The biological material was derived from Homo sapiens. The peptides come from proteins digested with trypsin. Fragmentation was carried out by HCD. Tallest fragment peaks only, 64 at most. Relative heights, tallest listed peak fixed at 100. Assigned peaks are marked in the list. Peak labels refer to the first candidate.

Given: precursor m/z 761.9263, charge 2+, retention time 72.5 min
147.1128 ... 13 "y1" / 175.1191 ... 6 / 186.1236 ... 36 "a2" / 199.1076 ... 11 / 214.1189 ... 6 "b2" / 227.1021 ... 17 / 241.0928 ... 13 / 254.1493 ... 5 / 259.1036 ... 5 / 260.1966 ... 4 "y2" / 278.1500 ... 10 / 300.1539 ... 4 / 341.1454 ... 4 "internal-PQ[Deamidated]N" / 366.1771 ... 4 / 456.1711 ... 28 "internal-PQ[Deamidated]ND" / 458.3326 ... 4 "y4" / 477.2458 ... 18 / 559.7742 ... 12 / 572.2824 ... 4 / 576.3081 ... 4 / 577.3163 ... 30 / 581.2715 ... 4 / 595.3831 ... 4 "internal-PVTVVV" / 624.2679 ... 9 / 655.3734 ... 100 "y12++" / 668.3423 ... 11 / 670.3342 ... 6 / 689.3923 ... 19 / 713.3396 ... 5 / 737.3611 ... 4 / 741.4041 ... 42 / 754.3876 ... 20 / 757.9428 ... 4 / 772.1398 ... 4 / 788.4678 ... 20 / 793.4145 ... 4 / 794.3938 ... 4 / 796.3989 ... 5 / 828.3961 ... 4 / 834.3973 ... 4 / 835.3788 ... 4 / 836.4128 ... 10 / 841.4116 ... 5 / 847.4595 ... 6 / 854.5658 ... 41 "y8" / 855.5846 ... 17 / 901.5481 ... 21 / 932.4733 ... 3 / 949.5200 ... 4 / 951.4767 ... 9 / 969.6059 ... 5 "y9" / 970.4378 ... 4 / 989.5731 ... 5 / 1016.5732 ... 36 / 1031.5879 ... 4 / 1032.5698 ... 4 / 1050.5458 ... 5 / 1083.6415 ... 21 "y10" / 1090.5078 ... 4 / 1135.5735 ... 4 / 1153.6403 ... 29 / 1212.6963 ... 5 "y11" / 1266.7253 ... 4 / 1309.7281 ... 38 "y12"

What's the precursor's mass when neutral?
1521.838 Da, obtained as 2 × (m/z − 1.00728).

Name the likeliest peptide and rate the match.
NVPQ[Deamidated]NDPVTVVVLK, probability 98%

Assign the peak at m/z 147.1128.
m/z 147.1128 is due to y1, that is, the last residue (K), charge 1+.

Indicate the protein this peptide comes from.
Myeloid cell nuclear differentiation antigen (MNDA, P41218), residues 205 to 218.

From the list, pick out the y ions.
y1, y2, y4, y8, y9, y10, y11 and y12.